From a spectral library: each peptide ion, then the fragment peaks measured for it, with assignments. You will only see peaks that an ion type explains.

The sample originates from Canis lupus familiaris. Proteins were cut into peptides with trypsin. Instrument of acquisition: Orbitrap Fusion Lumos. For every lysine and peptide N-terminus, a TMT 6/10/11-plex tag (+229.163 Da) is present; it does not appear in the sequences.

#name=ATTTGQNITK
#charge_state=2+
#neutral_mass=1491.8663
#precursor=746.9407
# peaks
1192.676 (36)[y9]  1117.605 (15)[b9]  1091.628 (17)[y8]  1016.558 (29)[b8]  990.580 (25)[y7]  988.563 (10)[a8]
903.474 (60)[b7]  889.532 (38)[y6]  789.433 (28)[b6]  704.453 (26)[y4]  661.373 (22)[b5]  604.352 (22)[b4]
590.409 (13)[y3]  503.302 (31)[b3]  477.324 (52)[y2]  475.311 (8)[a3]  402.255 (29)[b2]  376.276 (48)[y1]
301.207 (36)[b1]  273.212 (31)[a1]  230.170 (100)[cleaved tag]
Probability correct: 99%